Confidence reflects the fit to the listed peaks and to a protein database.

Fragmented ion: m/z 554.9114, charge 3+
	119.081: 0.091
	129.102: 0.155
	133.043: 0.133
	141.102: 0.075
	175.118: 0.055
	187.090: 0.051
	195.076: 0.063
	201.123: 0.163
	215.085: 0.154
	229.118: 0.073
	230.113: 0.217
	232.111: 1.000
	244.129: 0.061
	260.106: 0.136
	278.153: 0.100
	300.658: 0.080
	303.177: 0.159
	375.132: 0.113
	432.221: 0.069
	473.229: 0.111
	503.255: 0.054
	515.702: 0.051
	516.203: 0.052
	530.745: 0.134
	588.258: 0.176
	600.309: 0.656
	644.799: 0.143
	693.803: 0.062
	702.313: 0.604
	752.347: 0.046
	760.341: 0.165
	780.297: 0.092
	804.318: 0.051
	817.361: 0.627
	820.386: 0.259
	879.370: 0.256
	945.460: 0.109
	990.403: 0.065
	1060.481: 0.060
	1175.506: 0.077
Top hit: C(cam)VDLDDKGC(cam)PAEQR (99%)
Calculated monoisotopic mass: 1661.7138 Da
Mass error: -0.8 ppm
Bonds covered: 12 of 13
Protein's organism: Homo sapiens
Stretches of unproven order: C1-V2
Peak assignments: y1 +R (175.118) | y2 +Q (303.177) | y3 +E (432.221) | y4 +A (503.255) | y5 +P (600.309) | y5(2+) (300.658) | y6 +C(cam) (760.341) | y7 +G (817.361) | y8 +K (945.460) | y8(2+) (473.229) | y9 +D (1060.481) | y9(2+) (530.745) | y10 +D (1175.506) | y10(2+) (588.258) | y11(2+) +L (644.799) | y12(2+) +D (702.313) | b2 +C(cam)V (260.106) | b3 +D (375.132) | y12-NH3(2+) (693.803) | a1 (133.043) | a2 (232.111) | DL-CO internal (201.123) | DL internal (229.118) | DK internal (244.129)

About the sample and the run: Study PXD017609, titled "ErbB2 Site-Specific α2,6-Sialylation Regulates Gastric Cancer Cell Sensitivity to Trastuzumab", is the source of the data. Material from Homo sapiens was analysed. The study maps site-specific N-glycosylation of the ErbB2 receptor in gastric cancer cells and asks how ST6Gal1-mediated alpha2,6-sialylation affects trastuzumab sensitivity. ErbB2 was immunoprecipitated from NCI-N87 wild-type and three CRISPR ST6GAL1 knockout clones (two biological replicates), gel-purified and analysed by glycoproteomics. Recorded for this sample: material: ErbB2 immunoprecipitate, gel band. The digest was prepared with trypsin. MS2 spectra: HCD, acquired on Orbitrap Fusion.